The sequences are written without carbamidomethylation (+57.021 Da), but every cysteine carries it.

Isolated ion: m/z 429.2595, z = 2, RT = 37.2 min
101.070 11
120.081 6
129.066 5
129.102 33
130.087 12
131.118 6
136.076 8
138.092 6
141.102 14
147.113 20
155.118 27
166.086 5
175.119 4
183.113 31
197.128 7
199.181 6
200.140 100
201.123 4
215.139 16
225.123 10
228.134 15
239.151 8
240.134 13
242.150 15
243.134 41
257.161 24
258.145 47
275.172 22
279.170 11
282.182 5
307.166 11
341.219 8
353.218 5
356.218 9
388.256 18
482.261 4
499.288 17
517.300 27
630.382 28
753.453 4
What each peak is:
147.11 y1 +K
275.17 y2 +Q
388.26 y3 +I
517.30 y4 +E
630.38 y5 +I
228.13 b2 +NL
341.22 b3 +I
129.10 y1-H2O
130.09 y1-NH3
257.16 y2-H2O
258.15 y2-NH3
499.29 y4-H2O
200.14 a2
215.14 int(IE-CO)
225.12 int(IE-H2O)
242.15 int(IQ)
243.13 int(IE)
356.22 int(LIE)
101.07 imm Q
Candidate: NLIEIQK
Conf.: 0.99
PTMs: none | Calculated monoisotopic mass: 856.5018 Da | Source protein: ATP-grasp domain-containing protein (TPHV1_10085, A0A0B7GSD6) | Location: 230-236 | Neutral mass: 856.504 Da | Residues the ladder does not order: N1-L2

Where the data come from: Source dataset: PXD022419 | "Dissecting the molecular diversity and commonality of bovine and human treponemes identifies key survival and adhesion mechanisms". Sample details: material: cell pellet. Enzymatic digestion was performed using trypsin. Spectra from Q Exactive.